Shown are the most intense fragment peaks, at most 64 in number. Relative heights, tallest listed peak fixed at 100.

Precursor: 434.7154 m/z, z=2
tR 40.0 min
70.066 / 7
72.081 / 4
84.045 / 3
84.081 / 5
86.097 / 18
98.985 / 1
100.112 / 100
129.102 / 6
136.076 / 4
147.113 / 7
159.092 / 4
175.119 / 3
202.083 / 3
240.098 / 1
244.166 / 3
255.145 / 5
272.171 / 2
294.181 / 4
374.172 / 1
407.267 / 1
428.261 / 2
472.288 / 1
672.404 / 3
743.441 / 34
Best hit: SNMEIFK
How sure: 0.90
Elemental formula: C38H61N9O12S | Monoisotopic mass: 867.4160 Da | Explained intensity: 21% | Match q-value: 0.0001 | Protein match: Protein SDA1 homolog (Sdad1, Q80UZ2) | Location: 40-46 | Species: Mus musculus | Measured neutral mass: 867.416 Da
Peak assignments:
imm E-H2O	84.045
imm K-NH3	84.081
imm L/I	86.097
y1-H2O+	129.102
y1+	147.113
b2+	202.083
y2+	294.181
y3+	407.267

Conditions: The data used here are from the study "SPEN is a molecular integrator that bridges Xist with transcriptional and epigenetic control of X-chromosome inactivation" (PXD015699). Species of origin: Mus musculus. Conditions of this sample: material: nuclear extract; extract: GFP-trap immunoprecipitate. Protein cleavage by trypsin. Instrument: Q Exactive HF-X; fragmentation: HCD.